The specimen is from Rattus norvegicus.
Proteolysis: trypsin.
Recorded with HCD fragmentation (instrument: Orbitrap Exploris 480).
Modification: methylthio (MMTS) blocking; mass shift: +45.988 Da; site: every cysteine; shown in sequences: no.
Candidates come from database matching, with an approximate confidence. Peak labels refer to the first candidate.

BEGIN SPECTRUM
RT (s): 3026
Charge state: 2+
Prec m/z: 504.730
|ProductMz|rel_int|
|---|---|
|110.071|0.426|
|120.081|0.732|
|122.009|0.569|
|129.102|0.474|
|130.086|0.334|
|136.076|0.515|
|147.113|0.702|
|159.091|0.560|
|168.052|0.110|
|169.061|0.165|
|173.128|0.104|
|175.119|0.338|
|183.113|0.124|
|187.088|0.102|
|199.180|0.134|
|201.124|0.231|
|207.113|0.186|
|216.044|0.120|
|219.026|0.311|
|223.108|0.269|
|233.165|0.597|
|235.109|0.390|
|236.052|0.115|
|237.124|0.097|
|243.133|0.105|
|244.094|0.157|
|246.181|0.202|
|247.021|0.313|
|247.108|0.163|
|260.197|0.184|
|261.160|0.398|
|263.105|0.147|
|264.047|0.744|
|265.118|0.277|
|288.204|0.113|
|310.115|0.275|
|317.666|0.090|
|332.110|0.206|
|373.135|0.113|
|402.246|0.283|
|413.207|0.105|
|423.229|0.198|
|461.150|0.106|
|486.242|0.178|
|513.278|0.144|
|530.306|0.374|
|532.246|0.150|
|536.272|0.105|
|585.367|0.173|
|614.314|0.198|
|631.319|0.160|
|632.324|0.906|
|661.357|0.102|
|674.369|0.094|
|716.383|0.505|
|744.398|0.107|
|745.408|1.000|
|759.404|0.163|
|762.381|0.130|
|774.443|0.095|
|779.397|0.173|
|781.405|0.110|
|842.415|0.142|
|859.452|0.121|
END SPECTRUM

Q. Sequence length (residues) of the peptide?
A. Its length is 8 residues.

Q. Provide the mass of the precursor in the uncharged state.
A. With 1.00728 as the proton mass, (m/z − 1.00728) × 2 = 1007.445 Da.

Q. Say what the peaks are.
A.
147.113 → y1
260.197 → y2
632.324 → y5
745.408 → y6
859.452 → y7
264.047 → b2
129.102 → y1-18
130.086 → y1-17
614.314 → y5-18
247.021 → b2-17
122.009 → a1
236.052 → a2
373.135 → internal-EDQ

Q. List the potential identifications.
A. CNLEDQIK
Probability correct: 99%

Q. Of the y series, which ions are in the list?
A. y1, y2, y5, y6 and y7.

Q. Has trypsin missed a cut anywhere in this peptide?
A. It has none.